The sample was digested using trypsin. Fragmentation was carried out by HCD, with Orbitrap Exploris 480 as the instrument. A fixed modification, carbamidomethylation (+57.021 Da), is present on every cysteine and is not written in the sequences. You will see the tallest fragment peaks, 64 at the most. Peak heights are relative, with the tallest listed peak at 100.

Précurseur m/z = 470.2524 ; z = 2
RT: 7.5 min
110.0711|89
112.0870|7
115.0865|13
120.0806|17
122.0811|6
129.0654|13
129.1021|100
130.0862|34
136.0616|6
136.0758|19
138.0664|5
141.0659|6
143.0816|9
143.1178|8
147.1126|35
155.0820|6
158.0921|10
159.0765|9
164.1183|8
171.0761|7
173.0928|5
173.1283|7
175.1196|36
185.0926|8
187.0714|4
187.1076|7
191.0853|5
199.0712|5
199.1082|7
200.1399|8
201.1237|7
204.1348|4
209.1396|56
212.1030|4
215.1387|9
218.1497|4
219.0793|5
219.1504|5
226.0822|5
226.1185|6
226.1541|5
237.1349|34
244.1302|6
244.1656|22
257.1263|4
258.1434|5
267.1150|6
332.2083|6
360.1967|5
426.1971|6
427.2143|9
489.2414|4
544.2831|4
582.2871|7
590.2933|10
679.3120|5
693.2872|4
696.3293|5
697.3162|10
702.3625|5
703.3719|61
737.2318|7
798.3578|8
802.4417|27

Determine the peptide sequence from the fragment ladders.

With m/z 470.2524 and charge 2+, the precursor has a neutral mass of 938.490 Da.

Starting from water plus a proton (19.018), the y series reads from the C-terminus:
y1 175.1196: +156.1018 = R
y3 360.1967: +185.0771 = a gap (could be A + N, or G + Q, in either order)
y4 489.2414: +129.0447 = E
y5 590.2933: +101.0519 = T
y6 703.3719: +113.0786 = L/I
y7 802.4417: +99.0698 = V
The last y ion falls 137.06 short of MH+, which corresponds to H

These singly charged ions give only part of the sequence: HVLTE<gap 185.0771>R. L is written for L/I.

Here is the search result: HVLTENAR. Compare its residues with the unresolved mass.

Gap 185.0771 -> NA (185.080)
Whole peptide: calculated 938.493 Da, measured 938.490.

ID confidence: 0.99
Annotated peaks:
- 175.1196: y(1)
- 360.1967: y(3)
- 489.2414: y(4)
- 590.2933: y(5)
- 703.3719: y(6)
- 802.4417: y(7)
- 237.1349: b(2)
- 158.0921: y(1)-NH3
- 332.2083: b(3)-H2O
- 209.1396: a(2)
- 110.0711: imm H
- 112.0870: imm R-NH3